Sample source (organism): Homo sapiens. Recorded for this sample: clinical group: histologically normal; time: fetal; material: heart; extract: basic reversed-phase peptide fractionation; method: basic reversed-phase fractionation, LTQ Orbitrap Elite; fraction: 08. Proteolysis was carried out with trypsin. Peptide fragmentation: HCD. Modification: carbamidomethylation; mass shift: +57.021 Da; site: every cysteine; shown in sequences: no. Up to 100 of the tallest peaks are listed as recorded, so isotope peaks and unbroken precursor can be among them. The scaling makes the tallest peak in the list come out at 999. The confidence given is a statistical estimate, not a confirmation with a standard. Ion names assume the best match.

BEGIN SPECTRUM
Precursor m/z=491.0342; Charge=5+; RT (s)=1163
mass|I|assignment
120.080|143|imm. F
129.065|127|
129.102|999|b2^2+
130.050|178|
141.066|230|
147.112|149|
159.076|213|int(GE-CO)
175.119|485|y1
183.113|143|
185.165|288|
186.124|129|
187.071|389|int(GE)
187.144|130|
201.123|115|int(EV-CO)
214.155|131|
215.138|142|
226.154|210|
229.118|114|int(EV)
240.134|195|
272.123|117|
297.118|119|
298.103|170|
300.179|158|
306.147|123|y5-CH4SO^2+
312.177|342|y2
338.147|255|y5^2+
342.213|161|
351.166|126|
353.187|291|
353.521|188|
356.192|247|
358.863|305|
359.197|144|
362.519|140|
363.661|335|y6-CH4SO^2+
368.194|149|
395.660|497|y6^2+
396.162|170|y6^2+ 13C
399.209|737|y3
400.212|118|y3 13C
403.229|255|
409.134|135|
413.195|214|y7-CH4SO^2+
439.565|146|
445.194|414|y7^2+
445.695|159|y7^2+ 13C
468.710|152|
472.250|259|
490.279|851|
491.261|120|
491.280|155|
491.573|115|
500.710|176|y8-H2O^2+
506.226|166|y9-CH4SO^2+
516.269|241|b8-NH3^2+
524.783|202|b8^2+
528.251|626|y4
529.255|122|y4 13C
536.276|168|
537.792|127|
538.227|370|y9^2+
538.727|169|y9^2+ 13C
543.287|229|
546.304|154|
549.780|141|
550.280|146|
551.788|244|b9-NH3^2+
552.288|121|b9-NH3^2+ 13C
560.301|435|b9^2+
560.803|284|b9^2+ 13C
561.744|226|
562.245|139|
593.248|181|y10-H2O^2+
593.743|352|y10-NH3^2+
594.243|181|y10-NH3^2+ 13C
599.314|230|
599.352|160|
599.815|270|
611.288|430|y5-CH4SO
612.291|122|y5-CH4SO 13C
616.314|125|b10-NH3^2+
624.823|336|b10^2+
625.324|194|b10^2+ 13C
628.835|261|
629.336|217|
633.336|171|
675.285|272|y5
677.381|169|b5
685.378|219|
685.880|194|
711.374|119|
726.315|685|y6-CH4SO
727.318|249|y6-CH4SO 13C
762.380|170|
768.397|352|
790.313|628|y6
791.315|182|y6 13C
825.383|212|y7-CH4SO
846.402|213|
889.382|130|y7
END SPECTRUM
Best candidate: KKLCFKENAEQGEVDM(ox)ESHR (near certain)
Precursor mass error: +1.1 ppm; Explained intensity: 56%; Organism: Homo sapiens; Precursor neutral mass: 2450.135 Da; Order not fixed by the main ion series: L3-F5, K6-N8, G12-E13